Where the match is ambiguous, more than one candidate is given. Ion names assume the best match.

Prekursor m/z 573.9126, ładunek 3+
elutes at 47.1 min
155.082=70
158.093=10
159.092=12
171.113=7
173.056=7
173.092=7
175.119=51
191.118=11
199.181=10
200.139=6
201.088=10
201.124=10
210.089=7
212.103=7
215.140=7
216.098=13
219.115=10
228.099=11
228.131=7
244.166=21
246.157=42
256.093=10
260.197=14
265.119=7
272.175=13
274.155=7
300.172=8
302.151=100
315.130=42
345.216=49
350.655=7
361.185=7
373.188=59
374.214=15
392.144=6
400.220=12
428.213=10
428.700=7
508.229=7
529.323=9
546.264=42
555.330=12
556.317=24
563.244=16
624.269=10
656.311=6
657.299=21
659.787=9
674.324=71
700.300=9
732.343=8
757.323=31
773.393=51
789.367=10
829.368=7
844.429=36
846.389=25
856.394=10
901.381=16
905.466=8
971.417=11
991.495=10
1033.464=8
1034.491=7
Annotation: 175.12 is y(1) +R, 246.16 is y(2) +A, 361.19 is y(3) +D, 563.24 is y(5) +SD, 700.30 is y(6) +H, 350.66 is y(6)^2, 757.32 is y(7) +G, 856.39 is y(8) +V, 428.70 is y(8)^2, 971.42 is y(9) +D, 624.27 is y(11)^2 +FE, 659.79 is y(12)^2 +A, 173.06 is b(2) +DG, 158.09 is y(1)-NH3, 256.09 is b(3)-H2O, 392.14 is int. FED
Peptide matches:
  DGTQAFEDVGHSDDAR: 99%
Elemental formula: C69H102N22O30
Monoisotopic mass: 1718.7132 Da
Precursor mass error: +1.6 ppm
Bond coverage: 11 of 15

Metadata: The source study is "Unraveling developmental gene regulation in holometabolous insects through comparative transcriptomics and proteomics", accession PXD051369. Organism: Bombyx mori. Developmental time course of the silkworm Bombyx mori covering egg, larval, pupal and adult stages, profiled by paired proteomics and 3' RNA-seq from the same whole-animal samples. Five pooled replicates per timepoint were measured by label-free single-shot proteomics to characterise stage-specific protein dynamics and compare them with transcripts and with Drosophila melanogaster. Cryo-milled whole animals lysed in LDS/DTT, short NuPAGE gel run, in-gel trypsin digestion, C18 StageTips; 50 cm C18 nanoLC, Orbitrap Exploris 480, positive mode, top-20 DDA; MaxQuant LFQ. Sample details: material: whole animal; time: pupa, day 3 post-pupation; stage: pupa. Peptides were generated by digestion with trypsin. The mass spectrometer used was Orbitrap Exploris 480, with HCD as the fragmentation method.